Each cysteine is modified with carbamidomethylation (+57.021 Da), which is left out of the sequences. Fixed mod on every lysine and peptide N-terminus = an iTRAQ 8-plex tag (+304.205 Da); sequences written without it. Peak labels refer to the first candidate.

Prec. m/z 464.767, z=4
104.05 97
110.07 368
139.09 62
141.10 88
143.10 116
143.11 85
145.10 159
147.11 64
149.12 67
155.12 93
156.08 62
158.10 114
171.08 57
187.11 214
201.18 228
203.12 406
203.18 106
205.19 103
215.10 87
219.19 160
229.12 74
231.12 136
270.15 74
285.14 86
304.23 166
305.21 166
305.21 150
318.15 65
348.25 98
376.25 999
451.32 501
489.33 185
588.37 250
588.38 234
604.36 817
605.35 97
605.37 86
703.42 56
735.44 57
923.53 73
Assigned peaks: 451.32 (y1); 588.38 (y2); 735.44 (y3); 923.53 (y5); 376.25 (b1); 489.33 (b2); 604.36 (b3); 703.42 (b4); 348.25 (a1); 187.11 (int VS); 229.12 (int LD); 231.12 (int VM); 318.15 (int MVS); 104.05 (imm M); 110.07 (imm H); 305.21 (tag ion)
Plausible peptides:
- ALDVMVSTFHK (99%)
Modified residues: only the fixed ones | Formula: C70[13C]14H138N20[15N]2O22S | Calculated mass: 1855.0487 Da | Matched intensity: 58% | Protein: Protein S100 (S100A4, A0ABI7WR36) | Protein positions: 40-50 | Taxon: Felis catus | Residues the ladder does not order: M5-V6, S7-T8

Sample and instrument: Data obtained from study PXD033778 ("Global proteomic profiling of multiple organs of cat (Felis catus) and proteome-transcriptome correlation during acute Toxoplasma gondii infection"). The sample was obtained from Felis catus. The sample: time: 7 days post-infection. The proteins were cleaved with trypsin. Instrument used: TripleTOF 5600.